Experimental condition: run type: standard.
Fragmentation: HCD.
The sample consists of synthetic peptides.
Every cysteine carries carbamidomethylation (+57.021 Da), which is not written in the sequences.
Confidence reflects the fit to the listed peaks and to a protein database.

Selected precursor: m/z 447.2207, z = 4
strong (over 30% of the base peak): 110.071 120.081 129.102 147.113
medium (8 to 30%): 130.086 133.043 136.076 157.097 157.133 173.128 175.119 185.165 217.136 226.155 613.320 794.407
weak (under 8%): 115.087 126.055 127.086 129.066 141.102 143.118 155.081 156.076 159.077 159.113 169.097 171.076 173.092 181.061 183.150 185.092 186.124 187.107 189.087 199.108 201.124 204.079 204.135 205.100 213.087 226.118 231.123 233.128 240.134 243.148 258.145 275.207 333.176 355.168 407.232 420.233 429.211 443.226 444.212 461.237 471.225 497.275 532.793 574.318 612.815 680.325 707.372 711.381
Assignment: ESTMICAGPKHIQGEK
ID confidence: secure, 99%
Molecular formula: C74H124N22O25S2
Monoisotopic mass: 1784.8549 Da
Precursor mass error: -0.7 ppm
Measured neutral mass: 1784.854 Da
What each peak is: 147.113 = y1 +K, 333.176 = y3 +GE, 461.237 = y4 +Q, 231.123 = y4^2, 574.318 = y5 +I, 711.381 = y6 +H, 420.233 = y7^2 +K, 497.275 = y9^2 +GP, 532.793 = y10^2 +A, 612.815 = y11^2 +C, 129.102 = y1-H2O, 130.086 = y1-NH3, 258.145 = y2-H2O, 443.226 = y4-H2O, 444.212 = y4-NH3, 189.087 = a2, 226.118 = int AGP, 110.071 = imm. H, 133.043 = imm. C(cam), 613.320 = y11^2 iso1